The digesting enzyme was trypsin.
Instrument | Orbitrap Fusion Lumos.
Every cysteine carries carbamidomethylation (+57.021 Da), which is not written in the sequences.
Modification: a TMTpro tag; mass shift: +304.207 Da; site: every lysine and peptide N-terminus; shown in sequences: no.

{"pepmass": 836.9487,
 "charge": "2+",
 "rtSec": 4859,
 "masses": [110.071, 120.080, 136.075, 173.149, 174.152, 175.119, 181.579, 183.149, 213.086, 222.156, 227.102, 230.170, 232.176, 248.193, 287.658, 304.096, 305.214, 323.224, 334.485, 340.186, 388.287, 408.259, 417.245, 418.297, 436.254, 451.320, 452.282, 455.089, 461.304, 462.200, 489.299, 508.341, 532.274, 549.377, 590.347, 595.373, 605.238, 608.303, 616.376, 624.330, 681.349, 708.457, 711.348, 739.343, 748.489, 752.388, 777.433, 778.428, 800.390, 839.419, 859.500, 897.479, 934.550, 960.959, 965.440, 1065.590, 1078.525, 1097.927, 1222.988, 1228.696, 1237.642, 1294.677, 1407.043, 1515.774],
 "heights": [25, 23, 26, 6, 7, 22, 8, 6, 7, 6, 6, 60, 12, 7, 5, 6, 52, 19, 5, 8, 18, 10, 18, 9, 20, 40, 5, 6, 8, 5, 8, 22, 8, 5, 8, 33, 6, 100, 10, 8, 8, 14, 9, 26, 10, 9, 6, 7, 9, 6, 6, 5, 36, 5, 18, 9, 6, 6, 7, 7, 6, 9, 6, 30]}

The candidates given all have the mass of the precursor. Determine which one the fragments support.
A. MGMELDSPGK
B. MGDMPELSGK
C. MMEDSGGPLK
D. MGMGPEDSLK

B.

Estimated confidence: almost certain, 99%
Ion assignments:
y1 +K	451.320
y2 +G	508.341
y3 +S	595.373
y4 +L	708.457
y6 +PE	934.550
y7 +M	1065.590
y9 +GD	1237.642
b1 +M	436.254
b3 +GD	608.303
b4 +M	739.343
b6 +PE	965.440
b7 +L	1078.525
a1	408.259
a4	711.348
internal GDM	304.096
internal PEL	340.186
whole tag	305.214